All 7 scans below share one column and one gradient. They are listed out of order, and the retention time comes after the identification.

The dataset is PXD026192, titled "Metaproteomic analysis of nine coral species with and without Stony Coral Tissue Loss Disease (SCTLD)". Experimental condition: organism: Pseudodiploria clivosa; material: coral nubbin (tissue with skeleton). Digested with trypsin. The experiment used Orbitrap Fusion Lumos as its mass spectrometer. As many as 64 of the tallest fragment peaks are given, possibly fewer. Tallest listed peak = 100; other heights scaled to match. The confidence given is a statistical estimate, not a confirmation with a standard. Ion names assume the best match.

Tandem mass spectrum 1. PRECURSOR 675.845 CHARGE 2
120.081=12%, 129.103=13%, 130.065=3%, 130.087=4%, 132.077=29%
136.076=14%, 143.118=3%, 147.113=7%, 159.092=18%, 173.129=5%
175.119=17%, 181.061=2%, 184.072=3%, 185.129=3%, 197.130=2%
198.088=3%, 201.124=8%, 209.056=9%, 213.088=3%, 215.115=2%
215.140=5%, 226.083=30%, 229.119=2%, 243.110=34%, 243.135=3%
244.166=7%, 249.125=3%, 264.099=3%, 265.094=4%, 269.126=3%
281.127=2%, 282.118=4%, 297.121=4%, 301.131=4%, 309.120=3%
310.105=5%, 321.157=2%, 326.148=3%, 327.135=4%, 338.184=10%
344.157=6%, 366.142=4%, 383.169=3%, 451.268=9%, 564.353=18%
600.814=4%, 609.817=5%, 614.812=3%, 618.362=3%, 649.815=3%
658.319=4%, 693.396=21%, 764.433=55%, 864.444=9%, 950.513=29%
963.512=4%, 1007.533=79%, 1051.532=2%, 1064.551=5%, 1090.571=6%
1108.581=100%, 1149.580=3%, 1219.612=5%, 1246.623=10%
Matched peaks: y9+ at 1108.581; y8+ at 1007.533; y6+ at 764.433; b2+ at 243.110; b2-NH3+ at 226.083; y7+ at 950.513; y5+ at 693.396; y4+ at 564.353; imm W at 159.092; y1+ at 175.119; imm Y at 136.076; y2+ at 338.184; y3+ at 451.268; b3+ at 344.157; y9-H2O+ at 1090.571; int(EL-CO) at 215.140; y10-NH3+ at 1219.612; y10-H2O++ at 609.817; b3-NH3+ at 327.135; b3-H2O+ at 326.148; b4-H2O+ at 383.169; int(EL) at 243.135; a2+ at 215.115; y2-NH3+ at 321.157
Peptide: NQTGWAELLYR (secure)
Eluted at 51.2 min

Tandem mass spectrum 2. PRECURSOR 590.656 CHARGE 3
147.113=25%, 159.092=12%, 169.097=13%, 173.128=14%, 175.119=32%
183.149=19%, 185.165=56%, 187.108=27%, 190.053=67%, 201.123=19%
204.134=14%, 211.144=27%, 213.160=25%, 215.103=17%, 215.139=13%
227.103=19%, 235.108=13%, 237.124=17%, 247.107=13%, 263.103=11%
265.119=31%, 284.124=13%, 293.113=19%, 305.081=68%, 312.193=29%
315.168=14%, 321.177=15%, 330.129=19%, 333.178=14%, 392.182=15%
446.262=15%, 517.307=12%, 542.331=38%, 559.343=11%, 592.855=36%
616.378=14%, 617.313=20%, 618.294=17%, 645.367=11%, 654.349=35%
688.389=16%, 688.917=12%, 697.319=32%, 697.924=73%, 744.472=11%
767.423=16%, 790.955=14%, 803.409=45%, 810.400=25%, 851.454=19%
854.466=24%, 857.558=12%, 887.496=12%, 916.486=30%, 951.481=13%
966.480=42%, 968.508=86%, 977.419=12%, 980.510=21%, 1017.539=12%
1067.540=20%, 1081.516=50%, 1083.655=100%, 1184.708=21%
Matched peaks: y9+ at 1083.655; y12++ at 697.924; b2+ at 305.081; b1+ at 190.053; y9++ at 542.331; y10++ at 592.855; y1+ at 175.119; int(PLT) at 312.193; y10+ at 1184.708; y14++ at 790.955; y5+ at 616.378; int(DAP) at 284.124; y12-H2O++ at 688.917; y7+ at 857.558; y6+ at 744.472
Peptide: [Acetyl]-M[Oxidation]DAPLTPELKAELKR (secure)
Eluted at 41.3 min

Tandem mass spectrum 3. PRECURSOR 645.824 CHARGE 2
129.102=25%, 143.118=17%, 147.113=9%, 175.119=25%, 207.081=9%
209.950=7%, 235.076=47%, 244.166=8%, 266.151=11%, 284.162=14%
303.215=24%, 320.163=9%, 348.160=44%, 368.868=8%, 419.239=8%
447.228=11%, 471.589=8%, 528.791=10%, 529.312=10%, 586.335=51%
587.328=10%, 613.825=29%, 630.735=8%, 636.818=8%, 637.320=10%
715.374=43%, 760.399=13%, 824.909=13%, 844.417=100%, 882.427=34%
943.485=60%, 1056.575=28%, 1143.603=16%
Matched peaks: y7+ at 844.417; y8+ at 943.485; y5+ at 586.335; b2+ at 235.076; b3+ at 348.160; y6+ at 715.374; precursor-CH4SO++ at 613.825; y9+ at 1056.575; y1+ at 175.119; y2+ at 303.215; y10+ at 1143.603; b3-CH4SO+ at 284.162; b4+ at 447.228; y9++ at 528.791; precursor-H2O++ iso1 at 637.320; y4+ at 529.312; a3+ at 320.163; a2+ at 207.081; precursor-H2O++ at 636.818
Peptide: M[Oxidation]SLVEEGPEKR (secure)
Eluted at 22.2 min

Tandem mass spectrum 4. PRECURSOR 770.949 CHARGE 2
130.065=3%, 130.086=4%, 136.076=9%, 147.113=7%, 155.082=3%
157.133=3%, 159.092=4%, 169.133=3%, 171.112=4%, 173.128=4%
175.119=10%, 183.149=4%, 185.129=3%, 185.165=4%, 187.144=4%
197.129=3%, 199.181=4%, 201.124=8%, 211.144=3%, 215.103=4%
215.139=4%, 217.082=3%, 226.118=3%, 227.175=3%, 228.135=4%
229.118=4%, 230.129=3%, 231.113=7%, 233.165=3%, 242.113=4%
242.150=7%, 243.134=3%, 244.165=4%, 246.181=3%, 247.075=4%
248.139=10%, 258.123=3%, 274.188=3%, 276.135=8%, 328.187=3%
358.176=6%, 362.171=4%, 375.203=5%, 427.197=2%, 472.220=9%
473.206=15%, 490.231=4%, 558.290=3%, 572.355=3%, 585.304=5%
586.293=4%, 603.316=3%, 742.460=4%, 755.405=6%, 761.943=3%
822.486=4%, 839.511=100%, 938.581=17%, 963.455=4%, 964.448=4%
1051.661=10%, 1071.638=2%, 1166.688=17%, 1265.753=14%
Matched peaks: y8+ at 839.511; y9+ at 938.581; y11+ at 1166.688; b4-NH3+ at 473.206; y12+ at 1265.753; a2+ at 248.139; y1+ at 175.119; y10+ at 1051.661; b4-H2O+ at 472.220; int(DL-CO) at 201.124; b2+ at 276.135; b3-NH3+ at 358.176; b3+ at 375.203; b5-H2O+ at 585.304; y8-NH3+ at 822.486; int(FVD) at 362.171; int(DL) at 229.118; y7+ at 742.460; int(VD) at 215.103; int(GI) at 171.112; int(VQ) at 228.135; b5-NH3+ at 586.293; b4+ at 490.231; int(PG) at 155.082; y2+ at 274.188; int(VP) at 197.129; b2-H2O+ at 258.123; precursor-H2O++ at 761.943; int(VP-CO) at 169.133; int(VDL) at 328.187; y5+ at 572.355; b5+ at 603.316
Peptide: QFVDLVPGIVQAVR (secure)
Eluted at 60.8 min

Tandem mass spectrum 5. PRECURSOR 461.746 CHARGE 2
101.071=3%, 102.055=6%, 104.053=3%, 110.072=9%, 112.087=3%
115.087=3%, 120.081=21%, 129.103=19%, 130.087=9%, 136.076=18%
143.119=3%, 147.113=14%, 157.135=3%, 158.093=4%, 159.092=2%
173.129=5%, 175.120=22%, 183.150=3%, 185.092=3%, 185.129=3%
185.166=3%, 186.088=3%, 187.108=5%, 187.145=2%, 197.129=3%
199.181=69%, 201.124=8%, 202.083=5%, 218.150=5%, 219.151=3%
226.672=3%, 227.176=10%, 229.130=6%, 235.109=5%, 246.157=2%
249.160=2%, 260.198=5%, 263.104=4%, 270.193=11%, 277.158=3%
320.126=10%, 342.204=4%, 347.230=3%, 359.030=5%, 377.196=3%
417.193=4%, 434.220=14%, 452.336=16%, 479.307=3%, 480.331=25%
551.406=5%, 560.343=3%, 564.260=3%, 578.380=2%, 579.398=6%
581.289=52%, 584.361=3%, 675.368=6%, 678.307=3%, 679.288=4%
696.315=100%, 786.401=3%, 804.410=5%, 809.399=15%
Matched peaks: y6+ at 696.315; a2+ at 199.181; y5+ at 581.289; y1+ at 175.120; imm F at 120.081; y7+ at 809.399; y4+ at 434.220; b2+ at 227.176; int(DFG) at 320.126; y2-NH3+ at 229.130; int(DF-CO) at 235.109; b3+ at 342.204; y6-NH3+ at 679.288; int(DF) at 263.104; y1-NH3+ at 158.093; y4-NH3+ at 417.193; imm M at 104.053; y5-NH3+ at 564.260; imm R-NH3 at 112.087; y6-H2O+ at 678.307; y3+ at 377.196; y2+ at 246.157
Peptide: LIDFGMAR (secure)
Eluted at 42.4 min

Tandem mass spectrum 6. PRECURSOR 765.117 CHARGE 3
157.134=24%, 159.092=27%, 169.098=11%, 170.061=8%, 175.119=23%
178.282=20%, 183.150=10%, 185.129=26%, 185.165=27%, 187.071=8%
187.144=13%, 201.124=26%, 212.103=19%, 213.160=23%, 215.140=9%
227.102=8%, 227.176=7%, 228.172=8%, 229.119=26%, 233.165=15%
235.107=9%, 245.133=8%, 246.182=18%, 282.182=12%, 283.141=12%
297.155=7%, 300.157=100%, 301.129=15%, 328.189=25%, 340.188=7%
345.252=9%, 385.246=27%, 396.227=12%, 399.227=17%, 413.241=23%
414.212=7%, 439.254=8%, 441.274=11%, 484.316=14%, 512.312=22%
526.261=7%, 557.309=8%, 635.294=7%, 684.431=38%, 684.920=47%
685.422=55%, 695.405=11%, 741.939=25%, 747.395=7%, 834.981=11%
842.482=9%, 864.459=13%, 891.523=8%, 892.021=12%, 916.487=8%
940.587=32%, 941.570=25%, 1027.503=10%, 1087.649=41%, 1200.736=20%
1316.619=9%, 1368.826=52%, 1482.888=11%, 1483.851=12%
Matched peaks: b3+ at 300.157; y13++ iso1 at 685.422; y13+ at 1368.826; y13++ at 684.920; y10+ at 1087.649; y6+ at 684.431; y9+ at 940.587; int(LV-CO) at 185.165; imm W at 159.092; a4+ at 385.246; int(DL-CO) at 201.124; b2+ at 185.129; int(DL) at 229.119; int(DLV) at 328.189; y14++ at 741.939; a2+ at 157.134; int(LV) at 213.160; b4+ at 413.241; b5+ at 512.312; y11+ at 1200.736; int(NP) at 212.103; y2+ at 246.182; int(ADLV) at 399.227; int(WN) at 301.129; a5+ at 484.316; int(NPA) at 283.141; y16++ iso1 at 892.021; int(PAL) at 282.182; int(NPAL) at 396.227; int(DLVL) at 441.274; y14+ at 1482.888; y15++ at 834.981; int(PA) at 169.098; y3+ at 345.252; int(AD) at 187.071; int(PEIV) at 439.254; int(PE) at 227.102; y2-H2O+ at 228.172; int(PALFGA) at 557.309; y16++ at 891.523; int(PEI) at 340.188
Peptide: LADLVLWNPALFGAKPEIVVK (secure)
Eluted at 69.7 min

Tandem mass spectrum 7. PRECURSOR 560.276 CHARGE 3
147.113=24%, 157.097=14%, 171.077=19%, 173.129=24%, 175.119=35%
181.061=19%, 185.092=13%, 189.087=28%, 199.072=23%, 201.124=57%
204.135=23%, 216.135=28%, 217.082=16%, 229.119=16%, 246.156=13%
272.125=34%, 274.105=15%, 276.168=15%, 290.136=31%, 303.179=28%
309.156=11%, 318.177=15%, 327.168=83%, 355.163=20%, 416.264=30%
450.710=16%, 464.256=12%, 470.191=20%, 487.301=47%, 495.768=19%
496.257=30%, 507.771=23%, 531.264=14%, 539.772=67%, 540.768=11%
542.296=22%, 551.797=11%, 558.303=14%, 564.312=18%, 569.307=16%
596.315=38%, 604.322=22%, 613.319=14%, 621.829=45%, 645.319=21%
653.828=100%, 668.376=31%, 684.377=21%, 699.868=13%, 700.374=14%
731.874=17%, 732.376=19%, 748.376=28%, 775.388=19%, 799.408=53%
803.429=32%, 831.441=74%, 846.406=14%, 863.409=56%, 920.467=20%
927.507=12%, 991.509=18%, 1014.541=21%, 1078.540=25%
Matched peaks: y11++ at 653.828; y9++ at 539.772; int(LS) at 201.124; y7+ at 863.409; y7-CH4SO+ at 799.408; y4+ at 487.301; y11-CH4SO++ at 621.829; y10++ at 596.315; y1+ at 175.119; int(GVD) at 272.125; y8++ at 496.257; y3+ at 416.264; int(SK) at 216.135; y6+ at 748.376; a2+ at 189.087; y2+ at 303.179; y9+ at 1078.540; int(LS-CO) at 173.129; b2-H2O+ at 199.072; y9-CH4SO++ at 507.771; y9-CH4SO+ at 1014.541; y11-NH3++ at 645.319; b5-H2O+ at 470.191; b4-H2O+ at 355.163; y13++ iso1 at 732.376; y14++ at 775.388; y8+ at 991.509; y10-CH4SO++ at 564.312; y13++ at 731.874; int(DL) at 229.119; b2+ at 217.082; b3+ at 274.105; y9-NH3++ at 531.264; int(GV) at 157.097; y8-CH4SO+ at 927.507; y8-CH4SO++ at 464.256; y5-NH3++ at 309.156
Peptide: ESGVDLSKDNM[Oxidation]ALQR (secure)
Eluted at 29.1 min